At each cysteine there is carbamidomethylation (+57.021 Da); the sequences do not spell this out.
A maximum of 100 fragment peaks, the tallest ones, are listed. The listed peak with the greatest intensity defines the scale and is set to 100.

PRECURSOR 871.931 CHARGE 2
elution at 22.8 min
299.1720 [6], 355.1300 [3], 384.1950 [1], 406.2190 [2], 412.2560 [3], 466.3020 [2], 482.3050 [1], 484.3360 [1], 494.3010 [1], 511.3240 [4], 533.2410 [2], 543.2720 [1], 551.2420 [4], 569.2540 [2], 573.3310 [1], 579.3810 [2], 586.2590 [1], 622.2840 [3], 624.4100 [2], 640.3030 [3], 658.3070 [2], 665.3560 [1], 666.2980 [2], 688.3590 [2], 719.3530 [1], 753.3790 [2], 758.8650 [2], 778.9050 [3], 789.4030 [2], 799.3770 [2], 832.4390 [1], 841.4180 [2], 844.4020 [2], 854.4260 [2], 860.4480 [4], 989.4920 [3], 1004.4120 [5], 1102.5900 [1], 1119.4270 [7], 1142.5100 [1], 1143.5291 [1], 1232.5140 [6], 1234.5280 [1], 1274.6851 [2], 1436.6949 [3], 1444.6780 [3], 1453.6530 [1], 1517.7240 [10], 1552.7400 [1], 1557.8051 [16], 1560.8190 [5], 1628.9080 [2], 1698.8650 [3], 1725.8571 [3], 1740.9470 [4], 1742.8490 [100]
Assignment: GQLLVLDCWDHCVK - 0.90
Elemental formula: C76H119N21O22S2 | Calculated monoisotopic mass: 1741.8280 Da | Intensity explained: 56% | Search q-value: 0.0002 | Protein: E3 ubiquitin-protein ligase TRIM32 (Trim32, Q8CH72) | Protein's organism: Mus musculus | Measured neutral mass: 1741.847 Da
Labelled peaks: b3 299.1720, y3 406.2190, b4 412.2560, b5-NH3 494.3010, b5 511.3240, y4 543.2720, b6 624.4100, y5 658.3070, y10^2 666.2980, y7 1004.4120, y8 1119.4270, y9 1232.5140, y11 1444.6780, precursor 1742.8490

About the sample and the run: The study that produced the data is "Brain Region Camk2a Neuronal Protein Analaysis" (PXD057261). Species sampled: Mus musculus. Camk2a+ excitatory neurons in mice were labelled in vivo with a cell-type-specific BONCAT tool (mutant PheRS expressed under Camk2a-Cre), brain regions were dissected, and labelled nascent proteins were enriched and analysed by LC-MS. These runs compare cortex from a BONCAT transgenic mouse with a wild-type background control to identify labelled neuronal proteins. The sample: extract: BONCAT-labelled protein enrichment (DBCO beads). Proteolysis was carried out with trypsin. Data were collected on timsTOF Pro.